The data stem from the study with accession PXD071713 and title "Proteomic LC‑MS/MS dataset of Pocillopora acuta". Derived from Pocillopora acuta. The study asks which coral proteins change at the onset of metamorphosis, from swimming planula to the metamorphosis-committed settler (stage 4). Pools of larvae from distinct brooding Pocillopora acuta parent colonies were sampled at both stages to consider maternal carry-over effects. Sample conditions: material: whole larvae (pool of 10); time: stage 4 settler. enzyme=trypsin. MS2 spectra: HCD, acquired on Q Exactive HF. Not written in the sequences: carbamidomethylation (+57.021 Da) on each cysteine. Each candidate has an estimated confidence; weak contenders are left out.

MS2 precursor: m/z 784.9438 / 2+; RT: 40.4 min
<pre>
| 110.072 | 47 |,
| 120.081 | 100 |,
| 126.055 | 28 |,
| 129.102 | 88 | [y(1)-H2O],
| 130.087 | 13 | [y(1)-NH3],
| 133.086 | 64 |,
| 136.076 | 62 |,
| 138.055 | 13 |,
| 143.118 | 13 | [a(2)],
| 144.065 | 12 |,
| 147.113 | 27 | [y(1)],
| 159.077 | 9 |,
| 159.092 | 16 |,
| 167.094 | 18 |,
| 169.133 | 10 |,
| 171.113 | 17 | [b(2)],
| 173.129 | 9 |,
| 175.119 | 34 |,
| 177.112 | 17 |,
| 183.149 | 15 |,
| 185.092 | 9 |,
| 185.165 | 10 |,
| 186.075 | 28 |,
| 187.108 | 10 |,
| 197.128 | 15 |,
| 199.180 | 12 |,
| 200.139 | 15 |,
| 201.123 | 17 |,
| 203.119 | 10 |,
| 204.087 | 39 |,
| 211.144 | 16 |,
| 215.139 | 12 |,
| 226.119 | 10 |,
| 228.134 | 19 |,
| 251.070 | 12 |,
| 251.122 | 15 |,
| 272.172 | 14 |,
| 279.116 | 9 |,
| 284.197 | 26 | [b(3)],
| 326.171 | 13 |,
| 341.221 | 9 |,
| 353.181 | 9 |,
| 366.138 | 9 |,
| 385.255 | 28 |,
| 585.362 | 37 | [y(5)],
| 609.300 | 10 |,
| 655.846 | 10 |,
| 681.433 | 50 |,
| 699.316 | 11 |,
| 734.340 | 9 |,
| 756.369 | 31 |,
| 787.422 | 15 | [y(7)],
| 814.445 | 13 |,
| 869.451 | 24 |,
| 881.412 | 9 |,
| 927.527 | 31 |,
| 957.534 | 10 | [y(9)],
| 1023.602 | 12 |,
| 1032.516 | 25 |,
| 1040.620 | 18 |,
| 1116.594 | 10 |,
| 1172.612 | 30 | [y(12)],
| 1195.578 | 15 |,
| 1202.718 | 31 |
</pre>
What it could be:
  IGIIGGTGLSDPDILK [0.90]
Formula: C70H121N17O23; Calculated monoisotopic mass: 1567.8821 Da; Matched intensity: 20%; Backbone bonds with an ion: 7 of 15; Residues the ladder does not order: I1-G2, G5-T7, G8-L9, S10-D11, P12-L15